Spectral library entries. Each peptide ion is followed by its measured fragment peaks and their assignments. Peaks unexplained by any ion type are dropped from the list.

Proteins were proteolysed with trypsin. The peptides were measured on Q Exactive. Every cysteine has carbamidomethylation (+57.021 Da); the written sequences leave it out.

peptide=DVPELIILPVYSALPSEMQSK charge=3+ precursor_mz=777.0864
pk 129.102 131 [y1-H2O];
pk 130.086 43 [y1-NH3];
pk 136.076 490 [imm. Y];
pk 169.134 136 [int VP-CO];
pk 187.108 241 [a2];
pk 197.129 144 [int VP];
pk 199.180 42 [int LI-CO];
pk 227.101 147 [int PE];
pk 227.175 53 [int LI];
pk 312.155 43 [b3];
pk 340.187 190 [int PEL];
pk 362.201 56 [y3];
pk 403.688 164 [y7²⁺];
pk 453.268 158 [int PELI];
pk 493.243 68 [y4];
pk 566.353 165 [int PELII];
pk 573.233 52 [int PSEMQ];
pk 631.345 48 [int PVYSAL];
pk 667.368 62 [b6];
pk 679.439 294 [int PELIIL];
pk 709.314 63 [y6];
pk 806.373 999 [y7];
pk 893.531 45 [b8];
pk 919.453 152 [y8];
pk 990.489 50 [y9]
Assignment confidence: firm, 99%

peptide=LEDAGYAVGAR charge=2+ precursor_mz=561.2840
pk 102.055 150 [imm. E];
pk 112.087 107 [imm. R-NH3];
pk 136.075 239 [imm. Y];
pk 175.118 429 [y1];
pk 215.139 851 [a2];
pk 228.133 129 [int AVG];
pk 243.134 316 [b2];
pk 303.176 144 [y3];
pk 358.161 270 [b3];
pk 473.282 360 [y5];
pk 636.345 128 [y6];
pk 693.365 576 [y7];
pk 764.403 564 [y8];
pk 879.428 999 [y9];
pk 1008.475 250 [y10]
Assignment confidence: firm, 99%

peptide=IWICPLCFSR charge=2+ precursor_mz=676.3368
pk 120.081 481 [imm. F];
pk 133.043 52 [imm. C(cam)];
pk 159.092 145 [imm. W];
pk 175.119 253 [y1];
pk 272.175 542 [a2];
pk 274.123 129 [int IC];
pk 300.170 889 [b2];
pk 371.174 59 [int ICP];
pk 385.258 38 [a3];
pk 409.223 37 [y3];
pk 460.202 42 [int WIC];
pk 470.209 65 [y7²⁺];
pk 569.243 55 [y4];
pk 762.362 116 [y6-NH3];
pk 779.386 999 [y6];
pk 939.419 972 [y7];
pk 1052.503 923 [y8];
pk 1238.590 42 [y9]
Assignment confidence: firm, 99%